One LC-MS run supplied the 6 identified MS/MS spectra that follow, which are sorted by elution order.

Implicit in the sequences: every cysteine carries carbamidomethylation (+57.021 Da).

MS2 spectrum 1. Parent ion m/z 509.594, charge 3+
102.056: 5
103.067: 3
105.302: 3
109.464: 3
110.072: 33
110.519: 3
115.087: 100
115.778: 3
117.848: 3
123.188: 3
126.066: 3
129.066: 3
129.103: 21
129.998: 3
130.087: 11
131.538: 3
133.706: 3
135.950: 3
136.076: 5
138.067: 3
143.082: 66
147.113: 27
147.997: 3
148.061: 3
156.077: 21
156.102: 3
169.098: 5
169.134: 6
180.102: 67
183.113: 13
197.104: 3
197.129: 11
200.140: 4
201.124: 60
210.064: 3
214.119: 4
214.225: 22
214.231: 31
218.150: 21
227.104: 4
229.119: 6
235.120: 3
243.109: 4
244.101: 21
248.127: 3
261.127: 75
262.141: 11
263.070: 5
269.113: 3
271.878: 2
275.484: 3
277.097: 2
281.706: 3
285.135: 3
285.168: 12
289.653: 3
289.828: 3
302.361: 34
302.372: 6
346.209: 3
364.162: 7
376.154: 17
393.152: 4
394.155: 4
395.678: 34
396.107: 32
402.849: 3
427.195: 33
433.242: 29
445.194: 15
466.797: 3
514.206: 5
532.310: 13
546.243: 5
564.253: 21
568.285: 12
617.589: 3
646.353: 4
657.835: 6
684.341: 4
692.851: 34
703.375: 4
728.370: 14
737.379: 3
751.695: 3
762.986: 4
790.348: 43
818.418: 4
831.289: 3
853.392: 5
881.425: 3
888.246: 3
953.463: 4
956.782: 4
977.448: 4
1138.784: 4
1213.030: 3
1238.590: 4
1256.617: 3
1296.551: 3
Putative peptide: AAAGRPADNGNVSQAK
Assignment confidence: confident
Monoisotopic mass: 1525.7597 Da; Matched intensity: 37%; Bond coverage: 10 of 15; Order not fixed by the main ion series: G4-N9
Marked peaks: 147.113 y(1); 218.150 y(2); 346.209 y(3); 433.242 y(4); 532.310 y(5); 646.353 y(6); 703.375 y(7); 692.851 y(14)^2+; 728.370 y(15)^2+; 143.082 b(2); 214.119 b(3); 881.425 b(10); 129.103 y(1)-H2O; 130.087 y(1)-NH3; 200.140 y(2)-H2O; 201.124 y(2)-NH3; 684.341 y(14)-NH3^2+; 289.653 b(7)-NH3^2+; 977.448 b(11)-H2O; 115.087 a(2); 285.168 internal AGR

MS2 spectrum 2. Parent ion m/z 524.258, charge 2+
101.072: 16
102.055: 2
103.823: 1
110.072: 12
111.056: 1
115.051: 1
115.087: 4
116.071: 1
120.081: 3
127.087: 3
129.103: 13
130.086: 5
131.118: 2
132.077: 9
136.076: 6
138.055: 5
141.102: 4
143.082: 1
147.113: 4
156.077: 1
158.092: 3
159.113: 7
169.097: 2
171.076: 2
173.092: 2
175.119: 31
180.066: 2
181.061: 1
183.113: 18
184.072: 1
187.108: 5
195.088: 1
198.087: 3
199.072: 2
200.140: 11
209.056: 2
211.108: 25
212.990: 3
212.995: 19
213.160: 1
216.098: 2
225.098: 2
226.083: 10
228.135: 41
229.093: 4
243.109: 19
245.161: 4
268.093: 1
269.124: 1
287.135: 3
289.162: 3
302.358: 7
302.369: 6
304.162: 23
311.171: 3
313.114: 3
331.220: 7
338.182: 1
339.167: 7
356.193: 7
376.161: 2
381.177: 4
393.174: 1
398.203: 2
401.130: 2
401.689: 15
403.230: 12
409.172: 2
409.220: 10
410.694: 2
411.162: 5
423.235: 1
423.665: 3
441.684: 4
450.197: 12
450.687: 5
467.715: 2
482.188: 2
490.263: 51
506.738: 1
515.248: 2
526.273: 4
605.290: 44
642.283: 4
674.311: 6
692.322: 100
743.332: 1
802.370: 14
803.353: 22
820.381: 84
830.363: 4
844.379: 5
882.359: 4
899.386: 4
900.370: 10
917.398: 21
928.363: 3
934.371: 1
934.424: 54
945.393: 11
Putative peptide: INQSDSVER
Assignment confidence: confident
Monoisotopic mass: 1046.4993 Da; Matched intensity: 69%; Bond coverage: 8 of 8; Order not fixed by the main ion series: none
Marked peaks: 175.119 y(1); 304.162 y(2); 403.230 y(3); 490.263 y(4); 605.290 y(5); 692.322 y(6); 820.381 y(7); 410.694 y(7)^2+; 934.424 y(8); 467.715 y(8)^2+; 228.135 b(2); 356.193 b(3); 158.092 y(1)-NH3; 287.135 y(2)-NH3; 674.311 y(6)-H2O; 802.370 y(7)-H2O; 803.353 y(7)-NH3; 401.689 y(7)-H2O^2+; 917.398 y(8)-NH3; 211.108 b(2)-NH3; 338.182 b(3)-H2O; 339.167 b(3)-NH3; 200.140 a(2); 515.248 precursor-H2O^2+; 159.113 internal SV-CO; 169.097 internal SV-H2O; 187.108 internal SV; 198.087 internal QS-H2O; 216.098 internal QS; 243.109 internal NQ; 101.072 imm. Q; 102.055 imm. E

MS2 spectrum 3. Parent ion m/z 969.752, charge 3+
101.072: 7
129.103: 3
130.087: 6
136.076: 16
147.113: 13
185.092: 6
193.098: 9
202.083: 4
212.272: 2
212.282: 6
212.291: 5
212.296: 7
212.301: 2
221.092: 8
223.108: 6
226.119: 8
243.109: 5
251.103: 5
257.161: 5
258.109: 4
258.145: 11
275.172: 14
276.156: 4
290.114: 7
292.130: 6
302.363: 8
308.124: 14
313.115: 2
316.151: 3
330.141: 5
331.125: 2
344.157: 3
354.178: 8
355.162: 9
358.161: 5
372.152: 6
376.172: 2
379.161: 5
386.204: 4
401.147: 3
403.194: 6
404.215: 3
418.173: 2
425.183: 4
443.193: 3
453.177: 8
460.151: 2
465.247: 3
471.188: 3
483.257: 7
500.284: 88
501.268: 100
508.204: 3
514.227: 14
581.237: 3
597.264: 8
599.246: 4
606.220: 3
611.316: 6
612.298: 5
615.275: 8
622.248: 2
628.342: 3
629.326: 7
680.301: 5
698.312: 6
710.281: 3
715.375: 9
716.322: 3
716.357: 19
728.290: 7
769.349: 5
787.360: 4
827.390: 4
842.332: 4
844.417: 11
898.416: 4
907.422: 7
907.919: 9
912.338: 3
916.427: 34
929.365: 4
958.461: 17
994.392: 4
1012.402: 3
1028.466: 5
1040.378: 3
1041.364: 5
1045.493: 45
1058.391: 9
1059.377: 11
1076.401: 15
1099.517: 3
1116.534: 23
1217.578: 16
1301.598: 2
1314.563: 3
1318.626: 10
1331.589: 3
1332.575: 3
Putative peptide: GYSYQENSM(ox)PSSGGQTTASNQSQPQ(deam)QK
Assignment confidence: fairly confident
Monoisotopic mass: 2906.2261 Da; Matched intensity: 71%; Bond coverage: 20 of 26; Order not fixed by the main ion series: G1-Y2, P10-Q15
Marked peaks: 147.113 y(1); 275.172 y(2); 404.215 y(3); 501.268 y(4); 629.326 y(5); 716.357 y(6); 844.417 y(7); 958.461 y(8); 1045.493 y(9); 1116.534 y(10); 1217.578 y(11); 1318.626 y(12); 916.427 y(18)^2+; 221.092 b(2); 308.124 b(3); 471.188 b(4); 599.246 b(5); 728.290 b(6); 842.332 b(7); 929.365 b(8); 1076.401 b(9); 129.103 y(1)-H2O; 130.087 y(1)-NH3; 257.161 y(2)-H2O; 258.145 y(2)-NH3; 386.204 y(3)-H2O; 483.257 y(4)-H2O; 612.298 y(5)-NH3; 827.390 y(7)-NH3; 1028.466 y(9)-NH3; 1301.598 y(12)-NH3; 907.422 y(18)-H2O^2+; 907.919 y(18)-NH3^2+; 290.114 b(3)-H2O; 453.177 b(4)-H2O; 581.237 b(5)-H2O; 710.281 b(6)-H2O; 912.338 b(8)-NH3; 1012.402 b(9)-CH4SO; 1058.391 b(9)-H2O; 1059.377 b(9)-NH3; 193.098 a(2); 443.193 a(4); 185.092 internal PS; 202.083 internal NS; 223.108 internal YS-CO; 226.119 internal QP; 243.109 internal NQ; 251.103 internal YS; 258.109 internal QE; 292.130 internal YQ; 313.115 internal ENS-H2O; 330.141 internal SNQ; 331.125 internal ENS; 344.157 internal QSQ; 355.162 internal QPQ(deam); 372.152 internal QEN; 379.161 internal SYQ; 508.204 internal SYQE; 514.227 internal PSSGGQ; 101.072 imm. Q; 136.076 imm. Y

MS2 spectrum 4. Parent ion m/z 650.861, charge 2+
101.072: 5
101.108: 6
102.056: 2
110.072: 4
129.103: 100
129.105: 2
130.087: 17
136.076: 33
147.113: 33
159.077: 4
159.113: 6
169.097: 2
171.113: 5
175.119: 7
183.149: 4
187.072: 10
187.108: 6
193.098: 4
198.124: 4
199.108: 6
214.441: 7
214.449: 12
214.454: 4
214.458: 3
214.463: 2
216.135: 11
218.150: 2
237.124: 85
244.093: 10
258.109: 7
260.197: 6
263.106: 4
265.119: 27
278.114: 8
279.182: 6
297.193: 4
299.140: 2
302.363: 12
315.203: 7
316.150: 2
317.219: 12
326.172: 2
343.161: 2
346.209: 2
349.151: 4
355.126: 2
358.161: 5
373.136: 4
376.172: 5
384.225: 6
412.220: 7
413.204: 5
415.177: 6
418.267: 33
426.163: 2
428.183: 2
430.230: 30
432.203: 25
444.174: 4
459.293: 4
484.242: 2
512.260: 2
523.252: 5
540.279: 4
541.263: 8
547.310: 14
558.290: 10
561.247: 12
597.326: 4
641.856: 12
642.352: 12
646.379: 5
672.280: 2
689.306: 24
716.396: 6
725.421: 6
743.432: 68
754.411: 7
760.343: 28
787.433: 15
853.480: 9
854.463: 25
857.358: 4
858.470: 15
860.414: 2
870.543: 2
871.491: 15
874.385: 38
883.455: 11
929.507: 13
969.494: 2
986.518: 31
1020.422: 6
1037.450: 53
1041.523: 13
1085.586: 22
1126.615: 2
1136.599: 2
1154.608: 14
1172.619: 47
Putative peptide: KSVDQPVQ(deam)TGLK
Assignment confidence: confident
Monoisotopic mass: 1299.7034 Da; Matched intensity: 55%; Bond coverage: 11 of 11; Order not fixed by the main ion series: none
Marked peaks: 147.113 y(1); 260.197 y(2); 317.219 y(3); 418.267 y(4); 547.310 y(5); 646.379 y(6); 743.432 y(7); 871.491 y(8); 986.518 y(9); 1085.586 y(10); 1172.619 y(11); 216.135 b(2); 315.203 b(3); 430.230 b(4); 558.290 b(5); 754.411 b(7); 883.455 b(8); 1041.523 b(10); 1154.608 b(11); 129.103 y(1)-H2O; 130.087 y(1)-NH3; 725.421 y(7)-H2O; 853.480 y(8)-H2O; 854.463 y(8)-NH3; 969.494 y(9)-NH3; 198.124 b(2)-H2O; 199.108 b(2)-NH3; 297.193 b(3)-H2O; 412.220 b(4)-H2O; 413.204 b(4)-NH3; 540.279 b(5)-H2O; 541.263 b(5)-NH3; 484.242 b(9)-NH3^2+; 512.260 b(10)-H2O^2+; 1136.599 b(11)-H2O; 101.108 a(1); 1126.615 a(11); 641.856 precursor-H2O^2+; 642.352 precursor-NH3^2+; 159.077 internal TG; 159.113 internal SV-CO; 169.097 internal SV-H2O; 171.113 internal GL; 187.108 internal SV; 244.093 internal DQ; 326.172 internal PVQ(deam); 343.161 internal VDQ; 597.326 internal PVQ(deam)TGL; 101.072 imm. Q

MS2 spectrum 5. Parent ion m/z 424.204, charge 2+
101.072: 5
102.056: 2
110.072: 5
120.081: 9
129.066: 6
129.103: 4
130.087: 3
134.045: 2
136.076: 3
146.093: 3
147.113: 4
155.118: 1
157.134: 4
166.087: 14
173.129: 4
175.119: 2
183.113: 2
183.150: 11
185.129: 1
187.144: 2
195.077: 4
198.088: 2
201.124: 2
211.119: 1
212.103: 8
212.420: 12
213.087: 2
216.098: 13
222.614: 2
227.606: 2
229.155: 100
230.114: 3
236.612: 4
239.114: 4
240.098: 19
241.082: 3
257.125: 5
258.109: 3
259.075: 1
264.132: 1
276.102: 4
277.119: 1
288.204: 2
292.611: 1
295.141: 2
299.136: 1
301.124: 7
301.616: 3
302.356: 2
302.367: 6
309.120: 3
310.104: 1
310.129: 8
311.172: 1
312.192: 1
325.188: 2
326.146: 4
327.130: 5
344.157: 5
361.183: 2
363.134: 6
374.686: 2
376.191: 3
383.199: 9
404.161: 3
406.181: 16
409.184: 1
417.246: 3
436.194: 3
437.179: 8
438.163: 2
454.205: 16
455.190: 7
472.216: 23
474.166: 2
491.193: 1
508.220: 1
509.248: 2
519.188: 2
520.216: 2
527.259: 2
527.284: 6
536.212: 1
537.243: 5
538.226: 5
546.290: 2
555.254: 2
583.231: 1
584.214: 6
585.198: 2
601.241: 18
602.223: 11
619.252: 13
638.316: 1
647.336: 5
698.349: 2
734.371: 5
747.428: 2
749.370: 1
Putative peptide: QQSQM(ox)PL
Assignment confidence: fairly confident
Monoisotopic mass: 846.3906 Da; Matched intensity: 50%; Bond coverage: 4 of 6; Order not fixed by the main ion series: P6-L7
Marked peaks: 229.155 y(2); 376.191 y(3); 257.125 b(2); 344.157 b(3); 472.216 b(4); 619.252 b(5); 312.192 y(3)-CH4SO; 527.284 y(5)-CH4SO; 239.114 b(2)-H2O; 240.098 b(2)-NH3; 326.146 b(3)-H2O; 327.130 b(3)-NH3; 454.205 b(4)-H2O; 455.190 b(4)-NH3; 555.254 b(5)-CH4SO; 601.241 b(5)-H2O; 602.223 b(5)-NH3; 101.072 a(1); 198.088 internal QS-H2O; 216.098 internal QS; 276.102 internal QM(ox); 363.134 internal SQM(ox); 491.193 internal QSQM(ox)

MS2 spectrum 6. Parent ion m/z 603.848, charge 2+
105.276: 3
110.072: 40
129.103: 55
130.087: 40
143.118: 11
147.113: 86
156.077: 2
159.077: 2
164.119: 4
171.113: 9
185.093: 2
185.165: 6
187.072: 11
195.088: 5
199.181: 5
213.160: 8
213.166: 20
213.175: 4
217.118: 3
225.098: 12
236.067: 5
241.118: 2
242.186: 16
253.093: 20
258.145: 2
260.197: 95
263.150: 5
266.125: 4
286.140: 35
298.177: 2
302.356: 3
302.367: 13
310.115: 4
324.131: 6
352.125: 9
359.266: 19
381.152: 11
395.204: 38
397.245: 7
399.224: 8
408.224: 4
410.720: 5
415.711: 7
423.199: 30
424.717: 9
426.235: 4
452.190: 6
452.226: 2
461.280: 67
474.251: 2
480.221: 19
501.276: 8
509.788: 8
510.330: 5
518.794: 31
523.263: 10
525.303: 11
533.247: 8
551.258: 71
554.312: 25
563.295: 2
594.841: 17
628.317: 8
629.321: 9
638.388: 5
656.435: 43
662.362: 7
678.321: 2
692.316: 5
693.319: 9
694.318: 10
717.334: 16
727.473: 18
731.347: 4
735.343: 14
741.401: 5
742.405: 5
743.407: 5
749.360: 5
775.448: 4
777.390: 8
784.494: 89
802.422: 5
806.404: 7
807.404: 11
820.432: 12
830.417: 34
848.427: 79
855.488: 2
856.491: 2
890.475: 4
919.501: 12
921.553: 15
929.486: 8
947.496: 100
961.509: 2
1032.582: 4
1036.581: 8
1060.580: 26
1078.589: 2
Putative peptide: VADHGAPSLVLK
Assignment confidence: confident
Monoisotopic mass: 1205.6768 Da; Matched intensity: 84%; Bond coverage: 10 of 11; Order not fixed by the main ion series: P7-S8
Marked peaks: 147.113 y(1); 260.197 y(2); 359.266 y(3); 656.435 y(6); 727.473 y(7); 784.494 y(8); 921.553 y(9); 461.280 y(9)^2+; 1036.581 y(10); 518.794 y(10)^2+; 554.312 y(11)^2+; 171.113 b(2); 286.140 b(3); 423.199 b(4); 480.221 b(5); 551.258 b(6); 735.343 b(8); 848.427 b(9); 424.717 b(9)^2+; 947.496 b(10); 474.251 b(10)^2+; 1060.580 b(11); 129.103 y(1)-H2O; 130.087 y(1)-NH3; 242.186 y(2)-H2O; 509.788 y(10)-H2O^2+; 533.247 b(6)-H2O; 717.334 b(8)-H2O; 830.417 b(9)-H2O; 415.711 b(9)-H2O^2+; 929.486 b(10)-H2O; 143.118 a(2); 258.145 a(3); 395.204 a(4); 452.226 a(5); 523.263 a(6); 820.432 a(9); 919.501 a(10); 1032.582 a(11); 594.841 precursor-H2O^2+; 159.077 internal AD-CO; 185.093 internal PS; 185.165 internal LV-CO; 187.072 internal AD; 195.088 internal HG; 213.160 internal LV; 225.098 internal DH-CO; 253.093 internal DH; 266.125 internal HGA; 298.177 internal PSL; 310.115 internal DHG; 324.131 internal ADH; 381.152 internal ADHG; 397.245 internal PSLV; 510.330 internal PSLVL; 110.072 imm. H

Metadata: Sampled organism(s): Legionella pneumophila. The proteins were cleaved with trypsin. Spectra from Q Exactive, fragmentation method HCD.